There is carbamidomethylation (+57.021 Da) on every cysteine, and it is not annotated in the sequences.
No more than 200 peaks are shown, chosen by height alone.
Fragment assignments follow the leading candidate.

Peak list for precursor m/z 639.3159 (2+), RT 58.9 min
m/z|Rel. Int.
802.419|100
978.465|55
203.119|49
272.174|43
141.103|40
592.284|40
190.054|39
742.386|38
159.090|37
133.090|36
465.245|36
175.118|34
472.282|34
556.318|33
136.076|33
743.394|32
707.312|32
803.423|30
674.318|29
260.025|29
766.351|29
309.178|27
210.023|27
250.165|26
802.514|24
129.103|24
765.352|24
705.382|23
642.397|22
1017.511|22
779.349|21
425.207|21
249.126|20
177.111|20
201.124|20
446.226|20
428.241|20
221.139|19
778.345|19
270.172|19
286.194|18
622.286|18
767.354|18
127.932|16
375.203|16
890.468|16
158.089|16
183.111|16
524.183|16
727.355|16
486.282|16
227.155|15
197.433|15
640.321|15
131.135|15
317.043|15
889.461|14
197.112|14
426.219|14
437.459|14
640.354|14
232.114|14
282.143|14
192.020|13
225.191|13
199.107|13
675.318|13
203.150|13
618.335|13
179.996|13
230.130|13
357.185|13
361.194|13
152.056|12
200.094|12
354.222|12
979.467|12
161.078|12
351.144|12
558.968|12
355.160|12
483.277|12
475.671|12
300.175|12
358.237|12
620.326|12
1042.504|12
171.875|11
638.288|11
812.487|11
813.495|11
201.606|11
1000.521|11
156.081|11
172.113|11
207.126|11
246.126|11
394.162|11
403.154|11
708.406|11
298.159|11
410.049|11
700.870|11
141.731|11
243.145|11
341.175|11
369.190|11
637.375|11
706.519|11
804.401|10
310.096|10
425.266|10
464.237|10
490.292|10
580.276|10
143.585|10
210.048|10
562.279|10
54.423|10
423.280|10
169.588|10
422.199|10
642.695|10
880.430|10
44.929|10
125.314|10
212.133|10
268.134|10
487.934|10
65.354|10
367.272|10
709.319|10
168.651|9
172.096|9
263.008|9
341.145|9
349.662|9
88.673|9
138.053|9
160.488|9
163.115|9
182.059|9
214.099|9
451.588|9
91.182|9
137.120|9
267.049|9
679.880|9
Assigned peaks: y1+ 175.118, y5+ 592.284, y6+ 707.312, y7+ 778.345, y8++ 446.226, y9+ 978.465, b2+ 300.175, y1-NH3+ 158.089, b3-H2O+ 369.190, a2+ 272.174, W immonium 159.090, y9+ 13C 979.467
Sequence: LWSLADGSCLR
Certainty: high, 99%
Modified residues: only the fixed ones; Chemical formula: C55H88N16O17S; Error: -4.8 ppm; Source protein: U3 small nucleolar RNA-associated protein 13 C-terminal domain-containing protein (CHLRE_07g344050v5, A0A2K3DKU8); Observed mass: 1276.617 Da; Residues whose order the peaks leave open: L1-W2, G7-L10

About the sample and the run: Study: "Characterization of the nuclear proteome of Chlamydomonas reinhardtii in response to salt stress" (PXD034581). The sample derives from Chlamydomonas reinhardtii. The study examines how the green alga Chlamydomonas reinhardtii adapts to moderate salt stress, which raises neutral lipid content without slowing growth. Exponential-phase cultures were given 0.1 M NaCl or plain TAP medium for 24 hours, and the nuclear proteome was compared in three biological replicates per condition. Nuclei isolated and nuclear proteins extracted (CelLytic PN kit); DTT reduction, iodoacetamide alkylation, trypsin digestion, C18 STAGE-tip desalting; nanoLC (Acquity, BEH130 C18, 85 min gradient) with CaptiveSpray on a Q-TOF maXis 3G, LC-MS/MS. Conditions of this sample: strain: CC-503 cw92 mt+; material: cells; extract: nuclear proteins; medium: TAP medium; time: 24 h. The proteins were cleaved with trypsin. What were the spectra measured on? maXis.